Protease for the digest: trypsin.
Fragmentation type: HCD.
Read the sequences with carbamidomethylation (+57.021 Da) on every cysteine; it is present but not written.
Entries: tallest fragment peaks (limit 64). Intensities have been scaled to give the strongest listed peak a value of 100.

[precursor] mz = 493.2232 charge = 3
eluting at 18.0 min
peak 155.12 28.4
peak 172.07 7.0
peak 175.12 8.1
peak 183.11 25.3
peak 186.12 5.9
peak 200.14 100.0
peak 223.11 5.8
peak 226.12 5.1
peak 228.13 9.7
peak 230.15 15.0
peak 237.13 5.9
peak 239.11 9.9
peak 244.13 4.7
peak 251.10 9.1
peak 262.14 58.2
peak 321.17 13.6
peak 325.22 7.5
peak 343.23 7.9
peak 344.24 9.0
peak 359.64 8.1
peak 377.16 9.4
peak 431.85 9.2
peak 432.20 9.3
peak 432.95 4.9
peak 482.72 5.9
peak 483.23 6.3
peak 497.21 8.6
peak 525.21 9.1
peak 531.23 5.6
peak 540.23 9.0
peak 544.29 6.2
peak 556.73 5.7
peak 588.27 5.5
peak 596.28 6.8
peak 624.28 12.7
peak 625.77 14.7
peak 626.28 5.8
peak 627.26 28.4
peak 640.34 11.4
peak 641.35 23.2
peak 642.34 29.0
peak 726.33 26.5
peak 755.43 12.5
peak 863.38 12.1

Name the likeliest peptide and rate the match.
NIGNDTHVSYDDK
Confidence: confident
Not ruled out: none close

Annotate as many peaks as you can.
- a2, 200.14
- y2, 262.14
- y5, 627.26
- y6, 726.33
- y11^2, 625.77
- y7, 863.38
- int(TH), 239.11
- b2, 228.13
- y3, 377.16
- y7^2, 432.20
- int(SY), 251.10
- y4, 540.23
- b5-NH3, 497.21
- int(GN), 172.07
- int(HV), 237.13
- y8^2, 482.72
- int(SY-CO), 223.11
- y9-H2O^2, 531.23
- y2-H2O, 244.13

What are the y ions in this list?
y2, y3, y4, y5, y6, y7, y8 and y11.

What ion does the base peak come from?
The peak at m/z 200.14 is assigned to a2, which represents the first 2 residues (NI), charge 1+, minus CO.

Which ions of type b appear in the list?
b2.

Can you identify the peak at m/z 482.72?
Assignment for m/z 482.72: y8^2, i.e. the last 8 residues (THVSYDDK), charge 2+.